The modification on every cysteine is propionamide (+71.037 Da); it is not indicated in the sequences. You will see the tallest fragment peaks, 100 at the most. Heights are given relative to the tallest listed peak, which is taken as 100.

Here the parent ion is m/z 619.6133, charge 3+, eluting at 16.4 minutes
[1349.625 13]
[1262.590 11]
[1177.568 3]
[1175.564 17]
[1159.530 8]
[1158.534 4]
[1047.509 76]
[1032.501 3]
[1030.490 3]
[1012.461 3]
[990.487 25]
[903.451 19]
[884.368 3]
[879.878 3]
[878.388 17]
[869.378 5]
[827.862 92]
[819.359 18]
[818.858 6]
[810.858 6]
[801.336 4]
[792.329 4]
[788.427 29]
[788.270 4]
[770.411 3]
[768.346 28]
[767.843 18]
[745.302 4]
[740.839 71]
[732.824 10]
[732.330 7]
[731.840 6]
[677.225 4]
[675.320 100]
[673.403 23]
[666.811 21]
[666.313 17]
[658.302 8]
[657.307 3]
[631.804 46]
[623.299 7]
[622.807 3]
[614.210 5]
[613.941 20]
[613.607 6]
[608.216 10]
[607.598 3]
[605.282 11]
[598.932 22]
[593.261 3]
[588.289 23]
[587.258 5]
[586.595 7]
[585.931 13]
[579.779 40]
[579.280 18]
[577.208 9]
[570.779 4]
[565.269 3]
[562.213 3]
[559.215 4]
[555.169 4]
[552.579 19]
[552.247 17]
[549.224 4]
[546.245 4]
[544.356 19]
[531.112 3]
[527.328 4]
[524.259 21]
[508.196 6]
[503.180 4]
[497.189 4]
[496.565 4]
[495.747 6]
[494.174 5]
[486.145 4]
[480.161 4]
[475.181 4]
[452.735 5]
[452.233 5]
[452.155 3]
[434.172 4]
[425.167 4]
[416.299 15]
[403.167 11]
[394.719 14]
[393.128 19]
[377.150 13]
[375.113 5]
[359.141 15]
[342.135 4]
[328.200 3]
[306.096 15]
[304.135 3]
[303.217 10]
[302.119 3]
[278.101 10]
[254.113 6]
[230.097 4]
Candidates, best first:
#1 TTCMSSQGSDDEQIKR 0.99
Modifications: only the fixed ones
Elemental formula: C71H121N23O31S2
Monoisotopic mass: 1855.8040 Da
Precursor mass error: +7.6 ppm
Matched intensity: 79%
Cleavages seen: 14 of 15
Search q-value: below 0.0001
Organism: Homo sapiens
Order not fixed by the main ion series: K15-R16
Peak identities:
278.101: internal CM-CO
303.217: y2
306.096: internal CM
328.200: y5-H2O 2+
359.141: b3-H2O
375.113: internal GSDD
377.150: b3
393.128: internal CMS
394.719: y6 2+
416.299: y3
434.172: internal MSSQ
452.233: y7 2+
452.735: y7 2+ iso1
480.161: internal CMSS
494.174: internal TCMS
495.747: y8 2+
508.196: b4
524.259: y9 2+
527.328: y4-NH3
544.356: y4
552.247: y14 3+
552.579: y14 3+ iso1
577.208: b5-H2O
579.280: y10-H2O 2+
579.779: y10-NH3 2+
585.931: y15 3+
588.289: y10 2+
613.607: precursor-H2O 3+
613.941: precursor-NH3 3+
622.807: y11-H2O 2+
623.299: y11-NH3 2+
631.804: y11 2+
666.313: y12-H2O 2+
666.811: y12-NH3 2+
673.403: y5
675.320: y12 2+
731.840: y13-H2O 2+
732.330: y13-NH3 2+
740.839: y13 2+
770.411: y6-H2O
788.427: y6
818.858: y14-H2O 2+
819.359: y14-NH3 2+
827.862: y14 2+
869.378: y15-H2O 2+
878.388: y15 2+
903.451: y7
990.487: y8
1030.490: y9-NH3
1047.509: y9
1158.534: y10-NH3
1175.564: y10
1262.590: y11
1349.625: y12

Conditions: The sample analysed here came from Homo sapiens. Conditions of this sample: material: cerebral cortex; clinical group: Alzheimer disease; extract: sarkosyl-insoluble fraction. The proteins underwent trypsin digestion. The data come from timsTOF Pro.